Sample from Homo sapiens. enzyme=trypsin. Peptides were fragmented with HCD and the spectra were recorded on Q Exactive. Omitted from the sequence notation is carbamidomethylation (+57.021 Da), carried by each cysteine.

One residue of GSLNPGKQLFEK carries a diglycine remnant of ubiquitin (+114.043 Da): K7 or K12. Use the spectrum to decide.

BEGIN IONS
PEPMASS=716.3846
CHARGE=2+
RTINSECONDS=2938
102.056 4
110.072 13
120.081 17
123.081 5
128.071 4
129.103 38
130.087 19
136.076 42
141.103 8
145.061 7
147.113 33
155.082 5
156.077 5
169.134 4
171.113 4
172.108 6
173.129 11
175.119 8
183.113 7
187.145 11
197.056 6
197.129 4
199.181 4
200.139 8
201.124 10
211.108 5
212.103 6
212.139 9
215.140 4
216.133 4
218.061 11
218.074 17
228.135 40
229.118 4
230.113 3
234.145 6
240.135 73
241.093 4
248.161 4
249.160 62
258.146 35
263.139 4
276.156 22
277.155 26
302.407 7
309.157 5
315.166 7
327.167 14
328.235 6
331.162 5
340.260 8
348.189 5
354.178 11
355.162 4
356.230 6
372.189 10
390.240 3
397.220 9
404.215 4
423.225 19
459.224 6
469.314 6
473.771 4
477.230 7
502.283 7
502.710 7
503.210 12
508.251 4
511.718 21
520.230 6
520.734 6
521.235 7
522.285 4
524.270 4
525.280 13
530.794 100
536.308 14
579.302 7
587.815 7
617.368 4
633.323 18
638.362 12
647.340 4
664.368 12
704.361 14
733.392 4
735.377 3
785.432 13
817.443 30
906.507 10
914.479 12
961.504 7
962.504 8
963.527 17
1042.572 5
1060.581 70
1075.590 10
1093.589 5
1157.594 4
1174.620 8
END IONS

What is seen for y1 at 147.113, y2 at 276.156 and y3 at 423.225 fits K7 and does not fit K12. The position is K7, as in GSLNPGK(+114.04)QLFEK.

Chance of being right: 99%
Identified fragments:
| m/z | ion |
|---|---|
| 102.056 | E immonium |
| 120.081 | F immonium |
| 129.103 | y1-H2O |
| 130.087 | y1-NH3 |
| 145.061 | b2 |
| 147.113 | y1 |
| 155.082 | int. PG |
| 173.129 | int. SL-CO |
| 183.113 | int. SL-H2O |
| 200.139 | int. LN-CO |
| 201.124 | int. SL |
| 212.103 | int. NP |
| 228.135 | int. LN |
| 240.135 | b3-H2O |
| 258.146 | b3 |
| 276.156 | y2 |
| 315.166 | int. SLN |
| 354.178 | b4-H2O |
| 355.162 | b4-NH3 |
| 372.189 | b4 |
| 397.220 | int. PGK(+114.04) |
| 423.225 | y3 |
| 508.251 | b6-H2O |
| 522.285 | y8-NH3++ |
| 525.280 | int. PGK(+114.04)Q |
| 530.794 | y8++ |
| 536.308 | y4 |
| 579.302 | y9-NH3++ |
| 587.815 | y9++ |
| 638.362 | int. PGK(+114.04)QL |
| 647.340 | y5-NH3 |
| 664.368 | y5 |
| 785.432 | int. PGK(+114.04)QLF |
| 906.507 | y6 |
| 963.527 | y7 |
| 1042.572 | y8-H2O |
| 1060.581 | y8 |
| 1157.594 | y9-NH3 |
| 1174.620 | y9 |